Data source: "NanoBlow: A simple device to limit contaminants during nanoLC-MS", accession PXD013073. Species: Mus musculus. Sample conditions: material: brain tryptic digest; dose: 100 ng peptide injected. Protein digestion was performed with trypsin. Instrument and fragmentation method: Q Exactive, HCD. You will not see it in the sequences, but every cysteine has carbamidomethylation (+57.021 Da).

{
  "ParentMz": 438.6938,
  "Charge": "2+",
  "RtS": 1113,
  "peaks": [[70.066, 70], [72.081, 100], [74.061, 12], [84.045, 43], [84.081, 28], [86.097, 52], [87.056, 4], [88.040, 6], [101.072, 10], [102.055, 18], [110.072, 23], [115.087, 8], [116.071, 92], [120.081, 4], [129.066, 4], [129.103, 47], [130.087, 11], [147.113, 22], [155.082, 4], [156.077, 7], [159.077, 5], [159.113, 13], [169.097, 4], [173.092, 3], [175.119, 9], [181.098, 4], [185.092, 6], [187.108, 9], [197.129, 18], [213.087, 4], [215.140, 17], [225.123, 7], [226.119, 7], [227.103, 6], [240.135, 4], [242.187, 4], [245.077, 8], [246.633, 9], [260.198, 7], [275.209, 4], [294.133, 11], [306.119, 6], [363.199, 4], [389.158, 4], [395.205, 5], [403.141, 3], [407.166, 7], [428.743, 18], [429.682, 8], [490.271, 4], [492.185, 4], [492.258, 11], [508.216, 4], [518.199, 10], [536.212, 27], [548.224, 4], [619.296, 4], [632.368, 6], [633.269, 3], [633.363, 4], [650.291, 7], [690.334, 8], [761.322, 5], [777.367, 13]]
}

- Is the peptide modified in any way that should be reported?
  Yes. Present: cyclisation to pyroglutamate on the N-terminus.

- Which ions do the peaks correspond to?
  {"116.07": "y1 +P", "306.12": "b3 +[Gln->pyro-Glu]-QGH", "407.17": "b4 +T", "536.21": "b5 +E", "633.27": "b6 +P", "761.32": "b7 +Q", "226.12": "y2-H2O", "227.10": "y2-NH3", "690.33": "y6-H2O", "389.16": "b4-H2O", "518.20": "b5-H2O", "84.05": "a1", "508.22": "a5", "70.07": "immonium P", "74.06": "immonium T", "101.07": "immonium Q", "102.06": "immonium E", "110.07": "immonium H"}

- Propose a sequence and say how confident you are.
  #1 [Gln->pyro-Glu]-QGHTEPQP (highly likely)

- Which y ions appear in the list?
  y1.